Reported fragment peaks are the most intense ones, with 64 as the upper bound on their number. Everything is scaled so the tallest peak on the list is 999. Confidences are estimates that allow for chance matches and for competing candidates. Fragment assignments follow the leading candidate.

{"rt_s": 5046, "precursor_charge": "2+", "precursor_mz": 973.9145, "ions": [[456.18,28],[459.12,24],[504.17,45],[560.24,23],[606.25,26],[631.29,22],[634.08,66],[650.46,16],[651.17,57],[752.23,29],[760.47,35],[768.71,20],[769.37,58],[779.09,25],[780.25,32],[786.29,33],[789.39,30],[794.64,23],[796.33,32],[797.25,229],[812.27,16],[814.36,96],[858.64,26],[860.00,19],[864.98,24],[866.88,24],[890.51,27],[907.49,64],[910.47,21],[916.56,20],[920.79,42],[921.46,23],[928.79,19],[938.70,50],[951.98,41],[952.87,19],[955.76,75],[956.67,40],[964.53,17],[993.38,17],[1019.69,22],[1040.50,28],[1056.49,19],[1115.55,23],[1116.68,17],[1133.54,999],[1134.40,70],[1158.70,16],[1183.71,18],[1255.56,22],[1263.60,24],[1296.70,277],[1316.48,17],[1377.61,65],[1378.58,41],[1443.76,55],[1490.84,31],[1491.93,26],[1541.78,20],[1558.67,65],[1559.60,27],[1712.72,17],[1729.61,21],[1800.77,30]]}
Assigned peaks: 631.29 is y6 | 760.47 is y7 | 907.49 is y8 | 1133.54 is y10 | 1296.70 is y11 | 1443.76 is y12 | 1558.67 is y13 | 504.17 is b4 | 651.17 is b5 | 814.36 is b6 | 1040.50 is b8 | 1316.48 is b10 | 1729.61 is b14 | 1800.77 is b15 | 890.51 is y8-NH3 | 1115.55 is y10-H2O | 634.08 is b5-NH3 | 796.33 is b6-H2O | 797.25 is b6-NH3 | 1712.72 is b14-NH3 | 786.29 is a6 | 1134.40 is y10 isotope
Interpretation: (+57.02)-GNC(+57.02)DFYPEFENEAVAK
P(correct): 0.80

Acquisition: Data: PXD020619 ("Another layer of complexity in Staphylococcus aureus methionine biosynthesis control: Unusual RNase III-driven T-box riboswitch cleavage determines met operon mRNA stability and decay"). The sample was prepared from Staphylococcus aureus subsp. aureus str. Newman. The sample: strain: Newman; material: cells; medium: chemically defined medium without methionine; treatment: methionine addition after methionine deprivation; dose: 10 mM methionine; time: 240 min after methionine addition; method: Orbitrap Elite, label-free. Proteins were proteolysed with trypsin. Fragmentation: CID. Fragment m/z values are accurate only to about 0.5.